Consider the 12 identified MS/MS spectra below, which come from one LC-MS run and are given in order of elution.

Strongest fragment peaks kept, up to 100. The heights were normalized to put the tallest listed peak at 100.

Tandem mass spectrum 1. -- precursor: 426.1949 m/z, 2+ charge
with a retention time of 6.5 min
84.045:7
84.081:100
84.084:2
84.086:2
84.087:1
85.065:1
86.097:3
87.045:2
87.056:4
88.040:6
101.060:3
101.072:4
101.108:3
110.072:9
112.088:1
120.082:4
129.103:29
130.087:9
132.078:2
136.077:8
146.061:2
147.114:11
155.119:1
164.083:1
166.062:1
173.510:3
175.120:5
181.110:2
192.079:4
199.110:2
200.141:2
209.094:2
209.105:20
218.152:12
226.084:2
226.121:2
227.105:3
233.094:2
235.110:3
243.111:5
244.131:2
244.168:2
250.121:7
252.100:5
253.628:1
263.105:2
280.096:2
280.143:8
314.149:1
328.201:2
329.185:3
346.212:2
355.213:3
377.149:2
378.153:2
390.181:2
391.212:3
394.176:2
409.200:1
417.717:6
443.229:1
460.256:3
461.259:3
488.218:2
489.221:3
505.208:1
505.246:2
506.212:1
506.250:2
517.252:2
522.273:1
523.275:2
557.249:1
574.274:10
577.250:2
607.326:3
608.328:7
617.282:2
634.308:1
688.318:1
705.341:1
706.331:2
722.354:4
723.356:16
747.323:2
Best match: NYGNNNR
Assignment confidence: fairly confident, 90%
Peak assignments: a1 87.06; immonium R-17 112.09; immonium Y 136.08; y1 175.12; a2 250.12; y4 517.25; y5-17 557.25; y5 574.27

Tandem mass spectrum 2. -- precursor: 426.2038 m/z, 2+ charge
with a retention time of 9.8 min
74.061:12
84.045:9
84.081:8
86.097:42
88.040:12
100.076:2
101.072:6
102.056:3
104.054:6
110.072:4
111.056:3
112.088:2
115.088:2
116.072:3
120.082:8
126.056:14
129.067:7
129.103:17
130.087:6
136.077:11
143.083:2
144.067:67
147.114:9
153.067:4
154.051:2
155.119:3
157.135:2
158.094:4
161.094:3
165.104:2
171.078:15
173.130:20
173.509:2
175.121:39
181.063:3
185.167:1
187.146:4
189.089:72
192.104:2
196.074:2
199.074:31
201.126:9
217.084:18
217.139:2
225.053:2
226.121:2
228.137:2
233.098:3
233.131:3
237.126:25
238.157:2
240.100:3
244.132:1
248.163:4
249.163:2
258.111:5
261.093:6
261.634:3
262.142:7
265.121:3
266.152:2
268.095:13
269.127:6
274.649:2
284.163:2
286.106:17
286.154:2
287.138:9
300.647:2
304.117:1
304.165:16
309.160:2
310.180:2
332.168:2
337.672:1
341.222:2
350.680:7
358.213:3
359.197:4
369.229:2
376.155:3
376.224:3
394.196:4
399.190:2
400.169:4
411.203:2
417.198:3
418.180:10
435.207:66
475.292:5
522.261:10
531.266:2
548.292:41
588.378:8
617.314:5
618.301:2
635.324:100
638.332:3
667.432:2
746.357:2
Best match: DTSLMER
Assignment confidence: confident, 99%
Peak assignments: immonium T 74.06; immonium E-18 84.05; immonium L/I 86.10; a1 88.04; immonium E 102.06; immonium M 104.05; immonium R-17 112.09; y1-17 158.09; SL-28 internal 173.13; y1 175.12; a2 189.09; b2-18 199.07; SL internal 201.13; b2 217.08; ME-28 internal 233.10; ME internal 261.09; y4^2 274.65; b3-18 286.11; y2-18 286.15; y2-17 287.14; b3 304.12; y2 304.17; y5-18^2 309.16; SLM internal 332.17; b4-18 399.19; b4 417.20; y3-17 418.18; y3 435.21; y4-17 531.27; y4 548.29; y5-18 617.31; y5-17 618.30; y5 635.32

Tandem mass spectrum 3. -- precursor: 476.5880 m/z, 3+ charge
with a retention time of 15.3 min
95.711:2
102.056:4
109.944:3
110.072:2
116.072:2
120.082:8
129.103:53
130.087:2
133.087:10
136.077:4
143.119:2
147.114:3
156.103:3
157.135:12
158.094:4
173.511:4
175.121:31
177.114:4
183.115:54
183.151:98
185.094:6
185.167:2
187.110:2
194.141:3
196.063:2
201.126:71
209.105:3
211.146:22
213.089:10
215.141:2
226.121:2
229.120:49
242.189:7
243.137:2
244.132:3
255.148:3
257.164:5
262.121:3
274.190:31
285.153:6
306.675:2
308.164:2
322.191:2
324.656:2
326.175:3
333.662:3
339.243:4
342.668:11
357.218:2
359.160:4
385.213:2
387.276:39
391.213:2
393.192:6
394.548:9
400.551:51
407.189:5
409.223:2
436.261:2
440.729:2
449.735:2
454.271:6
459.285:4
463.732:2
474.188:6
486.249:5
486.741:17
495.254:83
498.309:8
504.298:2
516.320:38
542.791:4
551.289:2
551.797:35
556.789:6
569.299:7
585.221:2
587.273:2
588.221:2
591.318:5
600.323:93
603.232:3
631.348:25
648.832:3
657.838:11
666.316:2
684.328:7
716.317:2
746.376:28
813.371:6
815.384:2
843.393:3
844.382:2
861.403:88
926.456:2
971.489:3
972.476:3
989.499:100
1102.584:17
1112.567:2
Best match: LDPIKDDDELVR
Assignment confidence: confident, 99%
Peak assignments: immonium E 102.06; y1-17 158.09; y1 175.12; PI-28 internal 183.15; DP-28 internal 185.09; y3^2 194.14; a2 201.13; PI internal 211.15; DP internal 213.09; EL-28 internal 215.14; b2 229.12; IK internal 242.19; EL internal 243.14; KD internal 244.13; y2-17 257.16; y2 274.19; b3-18 308.16; b3 326.18; PIK internal 339.24; IKD internal 357.22; KDD internal 359.16; y3 387.28; y10^3 400.55; DPIK internal 454.27; KDDD internal 474.19; y8-18^2 486.25; y8-17^2 486.74; y8^2 495.25; y4-18 498.31; y4 516.32; y9-18^2 542.79; y9^2 551.80; PIKDD internal 569.30; y10-18^2 591.32; y10^2 600.32; y5 631.35; y11-18^2 648.83; y11^2 657.84; PIKDDD internal 684.33; y6 746.38; y7-18 843.39; y7-17 844.38; y7 861.40; y8-18 971.49; y8-17 972.48; y8 989.50; y9 1102.58

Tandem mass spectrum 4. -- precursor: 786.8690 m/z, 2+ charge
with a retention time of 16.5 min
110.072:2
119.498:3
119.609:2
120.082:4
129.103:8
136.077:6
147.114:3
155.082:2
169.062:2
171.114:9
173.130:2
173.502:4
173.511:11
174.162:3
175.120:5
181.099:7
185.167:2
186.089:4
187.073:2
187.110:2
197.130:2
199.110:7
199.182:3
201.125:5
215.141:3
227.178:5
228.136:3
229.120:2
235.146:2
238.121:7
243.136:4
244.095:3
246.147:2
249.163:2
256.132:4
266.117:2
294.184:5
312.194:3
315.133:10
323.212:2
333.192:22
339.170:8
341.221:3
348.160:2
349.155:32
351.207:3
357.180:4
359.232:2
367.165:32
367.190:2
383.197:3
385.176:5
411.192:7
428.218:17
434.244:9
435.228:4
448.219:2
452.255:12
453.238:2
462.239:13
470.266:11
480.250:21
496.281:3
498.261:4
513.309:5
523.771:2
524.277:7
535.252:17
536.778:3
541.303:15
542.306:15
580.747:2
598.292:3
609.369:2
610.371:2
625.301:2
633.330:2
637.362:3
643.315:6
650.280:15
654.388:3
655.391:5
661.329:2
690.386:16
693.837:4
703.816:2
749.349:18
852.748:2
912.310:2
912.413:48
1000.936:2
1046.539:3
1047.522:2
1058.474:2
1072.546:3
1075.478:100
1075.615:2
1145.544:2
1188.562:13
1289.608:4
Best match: EGPTIYYVDSDGTR
Assignment confidence: confident, 99%
Peak assignments: immonium Y 136.08; GP internal 155.08; b2-18 169.06; PT-28 internal 171.11; y1 175.12; PT-18 internal 181.10; b2 187.07; TI-18 internal 197.13; PT internal 199.11; TI internal 215.14; a3 256.13; b3-18 266.12; PTI-18 internal 294.18; PTI internal 312.19; y3 333.19; a4 357.18; b4-18 367.17; b4 385.18; y4 448.22; a5 470.27; b5-18 480.25; b5 498.26; y5 535.25; a6 633.33; b6-18 643.32; y6 650.28; b6 661.33; y12^2 693.84; y7 749.35; y8 912.41; y9 1075.48; y10 1188.56; y11 1289.61

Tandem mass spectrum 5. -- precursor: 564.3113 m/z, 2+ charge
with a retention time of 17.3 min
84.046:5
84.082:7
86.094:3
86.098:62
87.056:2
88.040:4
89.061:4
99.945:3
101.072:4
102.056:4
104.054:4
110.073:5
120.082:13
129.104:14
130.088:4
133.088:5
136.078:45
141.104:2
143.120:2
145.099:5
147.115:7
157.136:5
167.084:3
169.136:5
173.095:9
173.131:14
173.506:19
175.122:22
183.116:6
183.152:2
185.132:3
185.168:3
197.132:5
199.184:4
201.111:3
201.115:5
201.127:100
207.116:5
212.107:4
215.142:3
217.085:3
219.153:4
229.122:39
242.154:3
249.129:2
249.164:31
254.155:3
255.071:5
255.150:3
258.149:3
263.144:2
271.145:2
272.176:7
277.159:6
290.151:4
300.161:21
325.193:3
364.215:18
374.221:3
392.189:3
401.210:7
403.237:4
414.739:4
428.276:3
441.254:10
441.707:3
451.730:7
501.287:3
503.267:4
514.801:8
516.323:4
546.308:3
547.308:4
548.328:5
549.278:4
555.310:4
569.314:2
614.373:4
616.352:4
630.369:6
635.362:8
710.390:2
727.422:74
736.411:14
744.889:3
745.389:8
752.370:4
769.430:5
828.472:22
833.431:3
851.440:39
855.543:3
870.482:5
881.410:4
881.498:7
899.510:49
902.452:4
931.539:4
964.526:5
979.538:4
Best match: SGLTSLLDGHK
Assignment confidence: fairly confident, 85%
Alternatives: anything else (doubtful, 15%)
Peak assignments: immonium K-17 84.08; immonium L/I 86.10; immonium D 88.04; immonium H 110.07; y1-18 129.10; y1-17 130.09; y1 147.12; b3 258.15; parent-18^2 555.31; y5 569.31; y7 769.43; y8 870.48

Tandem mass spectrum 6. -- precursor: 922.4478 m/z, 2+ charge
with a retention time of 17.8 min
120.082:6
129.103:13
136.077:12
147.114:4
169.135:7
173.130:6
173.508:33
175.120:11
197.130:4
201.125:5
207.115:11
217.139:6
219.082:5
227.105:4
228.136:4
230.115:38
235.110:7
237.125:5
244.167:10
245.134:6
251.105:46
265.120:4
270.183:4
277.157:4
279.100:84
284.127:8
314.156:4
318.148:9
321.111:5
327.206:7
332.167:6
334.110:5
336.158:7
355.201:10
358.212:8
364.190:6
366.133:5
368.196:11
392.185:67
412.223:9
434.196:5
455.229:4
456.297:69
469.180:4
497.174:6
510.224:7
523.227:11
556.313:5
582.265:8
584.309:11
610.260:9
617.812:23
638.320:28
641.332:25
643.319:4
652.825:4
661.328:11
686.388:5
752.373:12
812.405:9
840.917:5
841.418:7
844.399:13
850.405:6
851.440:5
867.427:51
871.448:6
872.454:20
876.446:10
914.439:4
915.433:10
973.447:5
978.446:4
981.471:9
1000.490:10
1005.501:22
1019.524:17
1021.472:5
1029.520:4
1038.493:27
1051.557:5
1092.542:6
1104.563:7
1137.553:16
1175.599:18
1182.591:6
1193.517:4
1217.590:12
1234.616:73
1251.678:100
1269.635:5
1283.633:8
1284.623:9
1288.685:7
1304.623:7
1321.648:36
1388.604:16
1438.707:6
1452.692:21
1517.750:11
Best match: YGPLEFHEYHDPALR
Assignment confidence: fairly confident, 90%
Peak assignments: immonium F 120.08; immonium Y 136.08; y1 175.12; b3 318.15; y4 456.30; y13^2 812.41; y14^2 840.92; y14^2 iso1 841.42; b7 844.40; y7 871.45; b8 973.45; y8 1000.49; y9 1137.55; y10 1284.62; b11 1388.60

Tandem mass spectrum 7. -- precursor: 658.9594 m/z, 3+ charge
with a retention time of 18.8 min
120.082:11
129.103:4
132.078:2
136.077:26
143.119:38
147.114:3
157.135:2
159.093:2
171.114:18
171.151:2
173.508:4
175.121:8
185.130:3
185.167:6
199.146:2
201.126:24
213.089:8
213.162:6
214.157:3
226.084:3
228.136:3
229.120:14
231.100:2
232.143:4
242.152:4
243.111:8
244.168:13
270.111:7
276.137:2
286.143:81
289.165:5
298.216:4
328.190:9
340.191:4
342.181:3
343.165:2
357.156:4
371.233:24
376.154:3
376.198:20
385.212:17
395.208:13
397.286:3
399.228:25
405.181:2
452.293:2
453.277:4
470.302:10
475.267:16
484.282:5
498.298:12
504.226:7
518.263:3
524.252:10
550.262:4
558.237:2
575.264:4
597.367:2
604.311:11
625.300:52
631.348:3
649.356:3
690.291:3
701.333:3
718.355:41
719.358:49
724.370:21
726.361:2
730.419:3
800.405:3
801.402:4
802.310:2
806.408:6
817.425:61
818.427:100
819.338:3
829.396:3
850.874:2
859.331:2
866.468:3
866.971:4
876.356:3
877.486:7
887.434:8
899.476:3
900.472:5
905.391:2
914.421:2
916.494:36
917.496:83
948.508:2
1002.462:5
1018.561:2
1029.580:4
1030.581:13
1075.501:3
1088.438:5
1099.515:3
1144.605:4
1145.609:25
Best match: NQNFADEGPDYVTEYGR
Assignment confidence: confident, 99%
Peak assignments: immonium F 120.08; immonium Y 136.08; y1 175.12; b2-17 226.08; y2 232.14; b2 243.11; b3 357.16; y3 395.21; b4 504.23; y4 524.25; y9^2 550.26; b5-17 558.24; b5 575.26; y5 625.30; b6 690.29; y6 724.37; b7-17 802.31; b7 819.34; b8-17 859.33; b8 876.36; y7 887.43; y8 1002.46; b10 1088.44; y9 1099.52

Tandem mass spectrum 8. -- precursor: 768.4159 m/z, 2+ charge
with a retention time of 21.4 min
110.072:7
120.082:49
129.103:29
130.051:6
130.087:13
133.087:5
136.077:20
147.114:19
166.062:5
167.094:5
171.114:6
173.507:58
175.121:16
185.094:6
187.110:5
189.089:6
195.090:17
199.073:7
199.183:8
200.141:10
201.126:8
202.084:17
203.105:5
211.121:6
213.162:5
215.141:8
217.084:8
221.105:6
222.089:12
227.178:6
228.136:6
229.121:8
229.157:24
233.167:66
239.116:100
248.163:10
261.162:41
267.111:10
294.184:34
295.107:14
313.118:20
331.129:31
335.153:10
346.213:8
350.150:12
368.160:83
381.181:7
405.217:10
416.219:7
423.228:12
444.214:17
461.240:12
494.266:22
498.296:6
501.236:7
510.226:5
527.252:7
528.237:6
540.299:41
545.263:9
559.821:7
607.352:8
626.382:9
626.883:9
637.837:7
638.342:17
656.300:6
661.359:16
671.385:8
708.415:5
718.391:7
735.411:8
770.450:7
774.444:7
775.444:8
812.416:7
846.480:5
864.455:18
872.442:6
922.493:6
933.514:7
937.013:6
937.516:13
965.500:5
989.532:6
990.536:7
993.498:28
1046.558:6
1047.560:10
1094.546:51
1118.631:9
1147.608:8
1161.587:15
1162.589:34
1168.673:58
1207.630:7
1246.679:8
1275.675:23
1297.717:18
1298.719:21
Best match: THEPTTVVTYLFK
Assignment confidence: confident, 99%
Peak assignments: immonium H 110.07; immonium F 120.08; y1-18 129.10; y1-17 130.09; immonium Y 136.08; y1 147.11; a2 211.12; b2-18 221.11; b2 239.12; y2 294.18; b3-18 350.15; b3 368.16; PTTVV internal 498.30; y5 671.39; y6 770.45; y10 1168.67; y11 1297.72; y11 iso1 1298.72

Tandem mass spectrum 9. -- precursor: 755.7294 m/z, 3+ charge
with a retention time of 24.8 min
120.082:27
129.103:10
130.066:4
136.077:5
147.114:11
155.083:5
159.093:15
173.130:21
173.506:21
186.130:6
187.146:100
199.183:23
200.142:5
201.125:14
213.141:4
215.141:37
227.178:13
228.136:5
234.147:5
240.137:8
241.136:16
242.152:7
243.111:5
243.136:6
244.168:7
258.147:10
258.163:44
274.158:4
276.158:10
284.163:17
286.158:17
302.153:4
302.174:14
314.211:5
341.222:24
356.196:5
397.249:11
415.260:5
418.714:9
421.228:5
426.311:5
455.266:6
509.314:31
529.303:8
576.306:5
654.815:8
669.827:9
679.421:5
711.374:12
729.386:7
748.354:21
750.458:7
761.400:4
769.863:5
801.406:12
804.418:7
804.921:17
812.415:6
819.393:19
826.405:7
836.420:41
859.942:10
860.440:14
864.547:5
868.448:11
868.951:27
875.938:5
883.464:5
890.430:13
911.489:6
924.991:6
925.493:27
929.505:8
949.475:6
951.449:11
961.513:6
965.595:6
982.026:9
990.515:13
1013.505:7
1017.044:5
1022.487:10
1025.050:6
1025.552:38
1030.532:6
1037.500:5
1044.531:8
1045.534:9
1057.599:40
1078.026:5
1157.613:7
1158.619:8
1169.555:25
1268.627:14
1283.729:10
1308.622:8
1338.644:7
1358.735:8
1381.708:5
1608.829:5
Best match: WVASVVNQLVFADPNNHQAR
Assignment confidence: fairly confident, 90%
Peak assignments: immonium F 120.08; immonium W 159.09; VAS-18 internal 240.14; VAS internal 258.15; a2 258.16; b2 286.16; QLV internal 341.22; NQL internal 356.20; y7^2 418.71; VNQL internal 455.27; y14^2 812.42; y7-17 819.39; y7 836.42; y16^2 911.49; y8 951.45; y18^2 990.52; y9 1022.49; y10 1169.56; y11 1268.63; y12 1381.71

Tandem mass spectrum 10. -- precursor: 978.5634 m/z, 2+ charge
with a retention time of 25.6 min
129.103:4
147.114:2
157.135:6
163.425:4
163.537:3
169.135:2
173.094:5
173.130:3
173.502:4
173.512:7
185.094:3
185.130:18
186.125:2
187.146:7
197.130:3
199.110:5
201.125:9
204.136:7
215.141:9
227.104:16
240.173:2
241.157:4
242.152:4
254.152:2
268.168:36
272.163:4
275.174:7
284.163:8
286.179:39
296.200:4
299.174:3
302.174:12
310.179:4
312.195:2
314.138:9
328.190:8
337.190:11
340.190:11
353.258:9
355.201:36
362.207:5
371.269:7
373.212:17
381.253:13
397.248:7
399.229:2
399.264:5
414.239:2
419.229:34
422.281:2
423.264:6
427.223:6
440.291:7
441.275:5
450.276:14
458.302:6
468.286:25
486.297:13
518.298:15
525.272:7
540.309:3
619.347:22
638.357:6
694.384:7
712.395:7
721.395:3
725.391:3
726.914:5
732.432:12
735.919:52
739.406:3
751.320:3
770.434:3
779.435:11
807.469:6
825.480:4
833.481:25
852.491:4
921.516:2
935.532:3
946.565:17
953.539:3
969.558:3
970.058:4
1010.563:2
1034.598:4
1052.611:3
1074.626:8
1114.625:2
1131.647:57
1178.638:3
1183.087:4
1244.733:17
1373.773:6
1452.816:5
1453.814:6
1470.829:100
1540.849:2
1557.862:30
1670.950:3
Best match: IATLSPEIGQLTLTVGSAGK
Assignment confidence: confident, 99%
Peak assignments: y1-18 129.10; y1 147.11; a2 157.14; AT internal 173.09; LS-28 internal 173.13; SP internal 185.09; b2 185.13; y2-18 186.13; TL-28 internal 187.15; TL-18 internal 197.13; PE-28 internal 199.11; LS internal 201.13; y2 204.14; TL internal 215.14; PE internal 227.10; QL internal 242.15; b3-18 268.17; y3 275.17; TLS-18 internal 284.16; b3 286.18; IGQ internal 299.17; TLS internal 302.17; SPE internal 314.14; PEI internal 340.19; y4 362.21; a4 371.27; ATLS internal 373.21; b4-18 381.25; TLSP internal 399.23; b4 399.26; y5 419.23; LSPE internal 427.22; a5 458.30; b5-18 468.29; b5 486.30; y6 518.30; PEIGQ internal 525.27; y7 619.35; PEIGQL internal 638.36; b7-18 694.38; b7 712.40; y15-18^2 726.91; y8 732.43; y15^2 735.92; y16-18^2 770.43; y16^2 779.44; b8-18 807.47; b8 825.48; y9 833.48; y10 946.57; parent-18^2 969.56; parent-17^2 970.06; b10 1010.56; y11 1074.63; y12-17 1114.63; y12 1131.65; y13 1244.73; y14 1373.77; y15-18 1452.82; y15-17 1453.81; y15 1470.83; y16-17 1540.85; y16 1557.86; y17 1670.95

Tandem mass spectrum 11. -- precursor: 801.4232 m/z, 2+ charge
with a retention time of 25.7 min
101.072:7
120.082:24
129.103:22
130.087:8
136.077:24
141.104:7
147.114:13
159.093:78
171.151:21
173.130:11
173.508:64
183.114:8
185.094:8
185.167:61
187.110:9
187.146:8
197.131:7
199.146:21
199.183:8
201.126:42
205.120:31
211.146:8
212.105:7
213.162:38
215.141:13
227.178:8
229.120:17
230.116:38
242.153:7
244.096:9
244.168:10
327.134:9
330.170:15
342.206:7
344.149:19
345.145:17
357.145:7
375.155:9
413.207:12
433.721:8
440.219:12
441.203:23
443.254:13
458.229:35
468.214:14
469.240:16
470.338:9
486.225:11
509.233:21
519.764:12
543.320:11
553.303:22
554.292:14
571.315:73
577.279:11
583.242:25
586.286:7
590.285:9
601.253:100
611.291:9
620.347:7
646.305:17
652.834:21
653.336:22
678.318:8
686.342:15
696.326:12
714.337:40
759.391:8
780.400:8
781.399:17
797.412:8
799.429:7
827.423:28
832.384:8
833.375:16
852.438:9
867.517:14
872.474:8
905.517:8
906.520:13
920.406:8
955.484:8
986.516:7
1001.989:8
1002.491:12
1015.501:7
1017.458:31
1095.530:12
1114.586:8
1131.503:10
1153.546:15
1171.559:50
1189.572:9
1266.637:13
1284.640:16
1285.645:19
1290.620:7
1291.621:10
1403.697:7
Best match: VVLTSSYAAVFDMAK
Assignment confidence: confident, 99%
Peak assignments: immonium F 120.08; y1-18 129.10; y1-17 130.09; immonium Y 136.08; y1 147.11; a2 171.15; b2 199.15; y2-17 201.13; y11-18^2 586.29; y5 611.29; y7 781.40; y8 852.44; y9 1015.50; y11-18 1171.56; y11 1189.57; y12 1290.62; y12 iso1 1291.62; y13 1403.70

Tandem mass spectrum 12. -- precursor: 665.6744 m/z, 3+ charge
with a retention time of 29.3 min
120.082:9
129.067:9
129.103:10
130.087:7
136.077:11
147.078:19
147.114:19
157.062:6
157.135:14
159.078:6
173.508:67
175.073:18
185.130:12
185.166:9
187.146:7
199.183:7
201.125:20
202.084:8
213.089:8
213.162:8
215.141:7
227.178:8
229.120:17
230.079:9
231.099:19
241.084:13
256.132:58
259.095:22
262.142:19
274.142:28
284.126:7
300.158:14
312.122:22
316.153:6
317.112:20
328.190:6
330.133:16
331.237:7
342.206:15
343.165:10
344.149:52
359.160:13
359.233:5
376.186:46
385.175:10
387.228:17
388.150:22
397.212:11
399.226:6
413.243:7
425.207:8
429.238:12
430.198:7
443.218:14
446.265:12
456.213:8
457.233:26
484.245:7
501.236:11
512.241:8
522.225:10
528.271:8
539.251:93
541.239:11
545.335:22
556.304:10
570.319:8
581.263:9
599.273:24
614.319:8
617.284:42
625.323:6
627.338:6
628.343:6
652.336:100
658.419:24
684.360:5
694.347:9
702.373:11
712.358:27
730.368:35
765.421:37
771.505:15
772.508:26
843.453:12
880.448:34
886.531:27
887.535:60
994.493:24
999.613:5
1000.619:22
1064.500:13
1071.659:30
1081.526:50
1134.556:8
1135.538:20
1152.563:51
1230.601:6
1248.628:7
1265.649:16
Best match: SSVIDDIIASNDILYNDK
Assignment confidence: confident, 99%
Peak assignments: y1-18 129.10; y1-17 130.09; immonium Y 136.08; a2 147.08; y1 147.11; b2-18 157.06; IA-28 internal 157.14; AS internal 159.08; b2 175.07; IA internal 185.13; VI-28 internal 185.17; II-28 internal 199.18; ID-28 internal 201.13; SN internal 202.08; VI internal 213.16; II internal 227.18; ID internal 229.12; ND internal 230.08; b3-18 256.13; y2 262.14; b3 274.14; SND internal 317.11; VID internal 328.19; DII internal 342.21; NDI internal 343.17; IDD internal 344.15; y3-17 359.16; a4 359.23; y3 376.19; b4 387.23; ASND internal 388.15; DIIA internal 413.24; SNDI internal 430.20; VIDD internal 443.22; IDDI internal 457.23; b5-18 484.25; y4-17 522.23; y4 539.25; b6-18 599.27; b6 617.28; y5 652.34; a7 702.37; b7-18 712.36; b7 730.37; y6 765.42; b8 843.45; y7 880.45; y8 994.49; y9-17 1064.50; y9 1081.53; y10-18 1134.56; y10-17 1135.54; y10 1152.56; b12 1230.60; y11-17 1248.63; y11 1265.65

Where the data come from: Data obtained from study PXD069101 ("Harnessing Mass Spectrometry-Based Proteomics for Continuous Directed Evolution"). The sample analysed here came from Saccharomyces cerevisiae. Sample details: method: nano C18 LC, Orbitrap Fusion DDA, label-free. The sample was digested using trypsin. Ion dissociation was performed by HCD.